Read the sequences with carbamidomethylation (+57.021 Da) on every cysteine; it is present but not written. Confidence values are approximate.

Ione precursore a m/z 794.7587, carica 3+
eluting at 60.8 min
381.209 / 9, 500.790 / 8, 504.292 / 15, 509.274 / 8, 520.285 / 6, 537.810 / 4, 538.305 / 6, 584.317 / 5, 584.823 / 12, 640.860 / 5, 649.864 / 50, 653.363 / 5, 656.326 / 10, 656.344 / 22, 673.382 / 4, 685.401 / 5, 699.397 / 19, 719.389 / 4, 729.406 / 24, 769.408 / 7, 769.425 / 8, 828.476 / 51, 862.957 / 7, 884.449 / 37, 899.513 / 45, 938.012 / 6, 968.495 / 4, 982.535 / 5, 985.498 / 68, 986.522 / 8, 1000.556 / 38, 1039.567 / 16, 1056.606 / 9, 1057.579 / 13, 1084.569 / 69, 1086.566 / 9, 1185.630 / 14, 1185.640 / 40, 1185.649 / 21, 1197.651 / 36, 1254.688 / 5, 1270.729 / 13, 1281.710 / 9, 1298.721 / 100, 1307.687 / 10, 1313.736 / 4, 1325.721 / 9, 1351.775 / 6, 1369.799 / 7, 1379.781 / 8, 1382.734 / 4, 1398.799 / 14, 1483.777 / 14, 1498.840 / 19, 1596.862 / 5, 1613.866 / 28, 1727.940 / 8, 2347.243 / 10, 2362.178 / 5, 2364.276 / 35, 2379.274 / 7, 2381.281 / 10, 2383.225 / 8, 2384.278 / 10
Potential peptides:
- SRIFPAGVATGQLVTDIFQYAK (0.90)
PTMs: none
Bond coverage: 14 of 21
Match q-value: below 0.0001
Observed mass: 2381.254 Da
Order not fixed by the main ion series: S1-F4, P5-G7, Y20-K22
Annotation: 381.209 [y3] | 500.790 [b10++] | 504.292 [b4] | 509.274 [y4] | 520.285 [b11-H2O++] | 584.317 [b5-NH3] | 640.860 [b13-H2O++] | 649.864 [b13++] | 656.344 [y5] | 699.397 [b14++] | 729.406 [b7] | 769.408 [y14-NH3++] | 769.425 [y6] | 828.476 [b8] | 884.449 [y7] | 899.513 [b9] | 982.535 [b10-H2O] | 985.498 [y8] | 1000.556 [b10] | 1039.567 [b11-H2O] | 1057.579 [b11] | 1084.569 [y9] | 1185.640 [b12] | 1197.651 [y10] | 1270.729 [a13] | 1281.710 [b13-NH3] | 1298.721 [b13] | 1307.687 [y11-H2O] | 1325.721 [y11] | 1379.781 [b14-H2O] | 1382.734 [y12] | 1483.777 [y13] | 1498.840 [b15] | 1613.866 [b16]

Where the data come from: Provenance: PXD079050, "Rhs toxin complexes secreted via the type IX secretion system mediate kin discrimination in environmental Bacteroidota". Origin (species): Chryseobacterium nematophagum. The sample: material: culture supernatant (secreted proteins); genotype: wild type; time: overnight culture; extract: TCA precipitation. Enzyme: trypsin. The experiment used timsTOF HT as its mass spectrometer.